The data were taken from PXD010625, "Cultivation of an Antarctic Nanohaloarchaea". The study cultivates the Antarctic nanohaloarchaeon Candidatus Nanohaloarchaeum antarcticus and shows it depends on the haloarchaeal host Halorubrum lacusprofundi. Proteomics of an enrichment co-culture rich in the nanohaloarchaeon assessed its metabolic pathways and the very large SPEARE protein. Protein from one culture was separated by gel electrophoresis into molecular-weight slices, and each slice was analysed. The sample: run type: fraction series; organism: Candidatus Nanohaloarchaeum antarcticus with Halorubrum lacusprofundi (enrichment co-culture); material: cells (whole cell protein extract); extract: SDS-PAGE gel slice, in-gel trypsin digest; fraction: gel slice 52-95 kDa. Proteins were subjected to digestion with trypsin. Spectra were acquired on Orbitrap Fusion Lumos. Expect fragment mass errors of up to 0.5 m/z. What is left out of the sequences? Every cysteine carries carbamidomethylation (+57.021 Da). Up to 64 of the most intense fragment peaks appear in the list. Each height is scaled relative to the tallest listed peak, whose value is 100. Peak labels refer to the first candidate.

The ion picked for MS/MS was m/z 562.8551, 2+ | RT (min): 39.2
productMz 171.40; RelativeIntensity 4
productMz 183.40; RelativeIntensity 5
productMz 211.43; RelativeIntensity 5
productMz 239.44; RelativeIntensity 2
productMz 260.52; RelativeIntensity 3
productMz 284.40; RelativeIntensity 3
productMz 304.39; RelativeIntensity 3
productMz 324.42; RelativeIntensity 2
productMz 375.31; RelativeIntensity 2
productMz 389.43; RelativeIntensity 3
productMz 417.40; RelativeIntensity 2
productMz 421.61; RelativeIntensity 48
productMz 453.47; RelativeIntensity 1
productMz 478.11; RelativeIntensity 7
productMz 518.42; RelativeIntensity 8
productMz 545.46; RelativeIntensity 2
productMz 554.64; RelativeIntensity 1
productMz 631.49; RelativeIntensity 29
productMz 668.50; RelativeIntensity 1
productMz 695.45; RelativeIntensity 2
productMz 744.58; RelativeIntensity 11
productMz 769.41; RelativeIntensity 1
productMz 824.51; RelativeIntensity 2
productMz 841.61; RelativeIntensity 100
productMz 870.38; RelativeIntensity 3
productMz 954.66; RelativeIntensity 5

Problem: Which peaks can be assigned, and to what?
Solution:
| m/z | ion |
|---|---|
| 171.40 | b2 |
| 284.40 | b3 |
| 389.43 | y3 |
| 421.61 | y7(2+) |
| 478.11 | y8(2+) |
| 518.42 | y4 |
| 631.49 | y5 |
| 744.58 | y6 |
| 841.61 | y7 |
| 954.66 | y8 |

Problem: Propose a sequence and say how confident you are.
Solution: GLLPIIEITR
Estimated probability: 99%

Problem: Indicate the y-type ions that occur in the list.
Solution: y3, y4, y5, y6, y7 and y8.

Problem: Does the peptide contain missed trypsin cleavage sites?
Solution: Missed sites: 0.

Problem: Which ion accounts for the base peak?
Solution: The signal at m/z 841.61 corresponds to y7, namely the last 7 residues (PIIEITR), charge 1+.